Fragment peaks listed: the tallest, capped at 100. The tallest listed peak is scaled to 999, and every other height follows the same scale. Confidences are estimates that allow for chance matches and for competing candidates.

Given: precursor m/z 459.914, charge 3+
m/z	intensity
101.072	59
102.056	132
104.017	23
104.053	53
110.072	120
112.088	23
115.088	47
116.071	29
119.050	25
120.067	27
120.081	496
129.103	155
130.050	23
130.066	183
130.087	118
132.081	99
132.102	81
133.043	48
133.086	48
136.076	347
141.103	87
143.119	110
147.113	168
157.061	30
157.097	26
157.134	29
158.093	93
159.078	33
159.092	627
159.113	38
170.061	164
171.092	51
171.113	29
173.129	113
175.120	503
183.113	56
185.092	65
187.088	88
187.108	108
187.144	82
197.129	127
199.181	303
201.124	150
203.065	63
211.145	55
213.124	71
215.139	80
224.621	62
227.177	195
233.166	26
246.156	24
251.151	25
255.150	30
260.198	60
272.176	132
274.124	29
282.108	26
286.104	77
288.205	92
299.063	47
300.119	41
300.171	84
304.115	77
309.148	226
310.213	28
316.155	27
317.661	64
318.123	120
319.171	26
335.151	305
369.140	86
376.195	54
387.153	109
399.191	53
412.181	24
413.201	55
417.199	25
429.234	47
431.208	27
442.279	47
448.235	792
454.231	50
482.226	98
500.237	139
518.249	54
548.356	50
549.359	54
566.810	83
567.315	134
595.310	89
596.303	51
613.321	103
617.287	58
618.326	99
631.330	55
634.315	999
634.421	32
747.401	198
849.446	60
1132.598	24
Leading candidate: ILSDTTLWLC(+57.02)R
Confidence: confident
Monoisotopic mass: 1376.7122 Da; Share of listed intensity explained: 54%
Ion assignments:
m/z 112.088: imm(R-NH3)
m/z 133.043: imm(C(cam))
m/z 158.093: y1-NH3
m/z 159.092: imm(W)
m/z 173.129: int. LS-CO
m/z 175.120: y1
m/z 183.113: int. LS-H2O
m/z 187.144: int. TL-CO
m/z 197.129: int. TL-H2O
m/z 199.181: a2
m/z 201.124: int. LS
m/z 203.065: int. SD
m/z 215.139: int. TL
m/z 224.621: y3++
m/z 227.177: b2
m/z 272.176: int. LW-CO
m/z 274.124: int. LC(+57.02)
m/z 286.104: int. SDT-H2O
m/z 300.171: int. LW
m/z 304.115: int. SDT
m/z 309.148: y4-NH3++
m/z 317.661: y4++
m/z 318.123: y2-NH3
m/z 335.151: y2
m/z 417.199: int. LSDT
m/z 429.234: b4
m/z 431.208: y3-NH3
m/z 448.235: y3
m/z 613.321: b6-H2O
m/z 617.287: y4-NH3
m/z 631.330: b6
m/z 634.315: y4
m/z 747.401: y5

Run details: The analysed material came from Homo sapiens. The sample: material: colorectal tissue, microdissected cells (FFPE); clinical group: cancer. Enzymatic digestion was performed using trypsin. These are HCD spectra.